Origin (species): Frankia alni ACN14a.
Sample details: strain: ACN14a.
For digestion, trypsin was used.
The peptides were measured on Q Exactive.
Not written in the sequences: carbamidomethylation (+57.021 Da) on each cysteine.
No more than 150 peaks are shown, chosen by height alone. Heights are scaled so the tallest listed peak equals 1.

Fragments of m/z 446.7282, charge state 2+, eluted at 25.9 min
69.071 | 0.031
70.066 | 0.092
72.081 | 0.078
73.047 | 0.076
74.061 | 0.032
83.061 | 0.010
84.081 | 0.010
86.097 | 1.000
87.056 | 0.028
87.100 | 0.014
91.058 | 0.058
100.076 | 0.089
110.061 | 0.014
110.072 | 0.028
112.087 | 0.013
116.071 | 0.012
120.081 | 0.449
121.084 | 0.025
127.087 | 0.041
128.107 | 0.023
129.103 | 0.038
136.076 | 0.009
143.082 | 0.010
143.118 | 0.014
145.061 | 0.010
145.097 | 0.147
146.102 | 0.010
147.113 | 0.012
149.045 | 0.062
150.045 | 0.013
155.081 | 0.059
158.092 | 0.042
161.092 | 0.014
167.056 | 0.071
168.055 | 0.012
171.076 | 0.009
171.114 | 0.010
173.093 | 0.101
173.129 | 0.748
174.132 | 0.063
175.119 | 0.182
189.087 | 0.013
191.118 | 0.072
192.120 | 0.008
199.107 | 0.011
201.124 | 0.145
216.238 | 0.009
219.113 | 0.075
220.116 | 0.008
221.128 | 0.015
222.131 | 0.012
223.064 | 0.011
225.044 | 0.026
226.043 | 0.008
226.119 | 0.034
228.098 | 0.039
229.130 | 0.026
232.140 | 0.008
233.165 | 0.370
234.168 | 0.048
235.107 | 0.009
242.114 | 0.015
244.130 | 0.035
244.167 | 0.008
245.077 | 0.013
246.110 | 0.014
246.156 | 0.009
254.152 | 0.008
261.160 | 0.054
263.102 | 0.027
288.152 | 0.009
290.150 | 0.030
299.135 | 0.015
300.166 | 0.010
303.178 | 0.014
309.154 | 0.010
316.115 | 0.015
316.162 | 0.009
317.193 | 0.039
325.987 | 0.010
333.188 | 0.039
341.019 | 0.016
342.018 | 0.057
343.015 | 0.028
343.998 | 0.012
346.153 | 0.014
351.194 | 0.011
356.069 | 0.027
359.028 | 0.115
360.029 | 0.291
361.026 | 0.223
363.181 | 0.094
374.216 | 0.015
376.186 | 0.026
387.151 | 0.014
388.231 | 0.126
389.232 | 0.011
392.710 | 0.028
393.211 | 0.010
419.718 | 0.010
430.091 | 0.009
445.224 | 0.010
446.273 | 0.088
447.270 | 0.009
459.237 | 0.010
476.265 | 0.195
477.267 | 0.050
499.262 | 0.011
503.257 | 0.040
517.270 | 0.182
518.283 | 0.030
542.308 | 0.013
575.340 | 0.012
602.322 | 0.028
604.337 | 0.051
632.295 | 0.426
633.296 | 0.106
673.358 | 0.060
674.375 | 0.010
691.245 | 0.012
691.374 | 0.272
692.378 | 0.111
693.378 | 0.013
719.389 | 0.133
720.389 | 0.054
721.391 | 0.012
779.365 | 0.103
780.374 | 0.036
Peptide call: IFDEAAAR
Confidence: probable
Next best: FLDEAAAR (unlikely)
The evidence is split between these peptides.
Elemental formula: C39H61N11O13
Mass error: -3.6 ppm
Intensity explained: 41%
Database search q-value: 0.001
Species: Frankia alni
Measured neutral mass: 891.442 Da
Order taken from the database: none
Peak identities (first sequence):
* 86.097 = L/I immonium
* 87.100 = L/I immonium 13C
* 112.087 = R-NH3 immonium
* 120.081 = F immonium
* 121.084 = F immonium 13C
* 143.082 = AA internal
* 158.092 = y1-NH3
* 175.119 = y1
* 229.130 = y2-NH3
* 233.165 = a2
* 234.168 = a2 13C
* 235.107 = FD-CO internal
* 245.077 = DE internal
* 246.156 = y2
* 261.160 = b2
* 263.102 = FD internal
* 300.166 = y3-NH3
* 316.115 = DEA internal
* 317.193 = y3
* 376.186 = b3
* 387.151 = DEAA internal
* 388.231 = y4
* 389.232 = y4 13C
* 499.262 = y5-H2O
* 517.270 = y5
* 632.295 = y6
* 633.296 = y6 13C
* 779.365 = y7
* 780.374 = y7 13C